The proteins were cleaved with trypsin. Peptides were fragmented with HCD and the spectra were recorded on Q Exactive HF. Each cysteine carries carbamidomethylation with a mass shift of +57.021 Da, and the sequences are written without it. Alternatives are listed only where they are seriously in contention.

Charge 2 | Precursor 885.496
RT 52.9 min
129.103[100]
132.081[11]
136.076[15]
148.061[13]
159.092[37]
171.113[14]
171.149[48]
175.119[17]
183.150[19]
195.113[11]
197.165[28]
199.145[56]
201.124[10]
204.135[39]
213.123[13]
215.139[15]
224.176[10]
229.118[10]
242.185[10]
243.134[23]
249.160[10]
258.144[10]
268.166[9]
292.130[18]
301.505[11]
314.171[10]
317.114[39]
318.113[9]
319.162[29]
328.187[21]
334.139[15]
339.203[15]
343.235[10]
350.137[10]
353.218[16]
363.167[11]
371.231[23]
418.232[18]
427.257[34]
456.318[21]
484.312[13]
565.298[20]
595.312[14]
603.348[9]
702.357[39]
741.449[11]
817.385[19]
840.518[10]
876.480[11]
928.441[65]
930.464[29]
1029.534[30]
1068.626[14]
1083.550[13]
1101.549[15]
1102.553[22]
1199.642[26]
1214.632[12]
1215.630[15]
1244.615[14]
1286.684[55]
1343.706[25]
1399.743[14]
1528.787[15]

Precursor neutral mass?
It comes to 1768.977 Da, via (m/z − 1.00728) × 2.

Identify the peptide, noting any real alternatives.
KIEISGIVIDHFVDGK
Match confidence: very high
Not ruled out: none in contention

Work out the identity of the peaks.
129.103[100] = y1-H2O
132.081[11] = none
136.076[15] = none
148.061[13] = none
159.092[37] = none
171.113[14] = none
171.149[48] = none
175.119[17] = none
183.150[19] = none
195.113[11] = none
197.165[28] = none
199.145[56] = none
201.124[10] = none
204.135[39] = y2
213.123[13] = none
215.139[15] = none
224.176[10] = b2-H2O
229.118[10] = none
242.185[10] = b2
243.134[23] = none
249.160[10] = none
258.144[10] = int(ISG)
268.166[9] = none
292.130[18] = none
301.505[11] = none
314.171[10] = none
317.114[39] = none
318.113[9] = none
319.162[29] = y3
328.187[21] = int(VID)
334.139[15] = none
339.203[15] = none
343.235[10] = a3
350.137[10] = none
353.218[16] = b3-H2O
363.167[11] = none
371.231[23] = b3
418.232[18] = y4
427.257[34] = none
456.318[21] = a4
484.312[13] = b4
565.298[20] = y5
595.312[14] = none
603.348[9] = b11++
702.357[39] = y6
741.449[11] = b7
817.385[19] = y7
840.518[10] = b8
876.480[11] = prec-H2O++
928.441[65] = none
930.464[29] = y8
1029.534[30] = y9
1068.626[14] = b10
1083.550[13] = none
1101.549[15] = none
1102.553[22] = none
1199.642[26] = y11
1214.632[12] = none
1215.630[15] = none
1244.615[14] = none
1286.684[55] = y12
1343.706[25] = none
1399.743[14] = y13
1528.787[15] = y14

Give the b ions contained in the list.
b2, b3, b4, b7, b8, b10 and b11.